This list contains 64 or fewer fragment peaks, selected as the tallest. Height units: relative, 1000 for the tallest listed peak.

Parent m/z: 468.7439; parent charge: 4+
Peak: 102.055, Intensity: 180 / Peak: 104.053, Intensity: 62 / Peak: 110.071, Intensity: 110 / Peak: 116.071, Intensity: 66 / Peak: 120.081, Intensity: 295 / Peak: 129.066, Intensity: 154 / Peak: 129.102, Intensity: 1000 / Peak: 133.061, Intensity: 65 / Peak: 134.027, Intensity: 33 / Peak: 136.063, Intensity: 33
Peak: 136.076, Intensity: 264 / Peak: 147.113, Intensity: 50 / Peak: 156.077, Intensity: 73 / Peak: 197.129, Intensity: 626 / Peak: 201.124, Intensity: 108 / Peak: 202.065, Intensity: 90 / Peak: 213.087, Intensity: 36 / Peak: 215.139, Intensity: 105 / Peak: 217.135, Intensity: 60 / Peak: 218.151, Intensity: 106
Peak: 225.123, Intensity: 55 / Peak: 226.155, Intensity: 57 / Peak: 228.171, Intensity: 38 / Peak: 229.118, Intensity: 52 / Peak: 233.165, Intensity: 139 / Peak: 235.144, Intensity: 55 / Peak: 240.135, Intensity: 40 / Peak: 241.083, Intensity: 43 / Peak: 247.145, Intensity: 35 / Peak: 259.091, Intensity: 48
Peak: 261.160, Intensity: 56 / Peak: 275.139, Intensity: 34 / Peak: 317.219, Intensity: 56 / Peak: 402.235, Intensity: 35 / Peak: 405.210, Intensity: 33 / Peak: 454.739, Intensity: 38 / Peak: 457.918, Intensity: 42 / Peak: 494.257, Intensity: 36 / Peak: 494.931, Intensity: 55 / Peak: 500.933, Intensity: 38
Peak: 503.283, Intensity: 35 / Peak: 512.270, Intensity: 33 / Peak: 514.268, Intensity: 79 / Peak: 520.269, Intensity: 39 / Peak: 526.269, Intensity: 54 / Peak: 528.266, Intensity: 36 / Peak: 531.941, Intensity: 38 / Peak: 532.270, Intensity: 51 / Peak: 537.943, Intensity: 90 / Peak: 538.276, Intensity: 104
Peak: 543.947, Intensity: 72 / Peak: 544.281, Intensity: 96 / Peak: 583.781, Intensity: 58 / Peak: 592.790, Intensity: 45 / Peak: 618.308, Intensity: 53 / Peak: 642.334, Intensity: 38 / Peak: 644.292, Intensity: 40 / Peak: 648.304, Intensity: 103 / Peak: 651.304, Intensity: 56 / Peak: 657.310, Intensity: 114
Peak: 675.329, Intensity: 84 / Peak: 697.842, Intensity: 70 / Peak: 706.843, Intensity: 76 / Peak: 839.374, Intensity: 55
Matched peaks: 133.061 -> y1 +N; 261.160 -> y2 +K; 259.091 -> b2 +EE; 528.266 -> b8 2+; 592.790 -> b9 2+ +E; 657.310 -> b10 2+ +E; 706.843 -> b11 2+ +V; 514.268 -> b12 3+ +K; 537.943 -> b13 3+ +A; 241.083 -> b2-H2O; 405.210 -> b6-H2O 2+; 454.739 -> b7-H2O 2+; 583.781 -> b9-H2O 2+; 648.304 -> b10-H2O 2+; 697.842 -> b11-H2O 2+; 102.055 -> a1; 110.071 -> H immonium; 120.081 -> F immonium; 538.276 -> b13 3+ iso1
Call: EEFKRHVEEEVKAKN
Estimated probability: 90%
Mods: none; Calculated monoisotopic mass: 1870.9537 Da; Error: -3.9 ppm; Backbone bonds with an ion: 8 of 14; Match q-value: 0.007; Neutral mass: 1870.946 Da; Residues whose order the peaks leave open: F3-E8

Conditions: This sample is of Siniperca chuatsi origin. No protease was added before measurement. Setup: Q Exactive HF, HCD.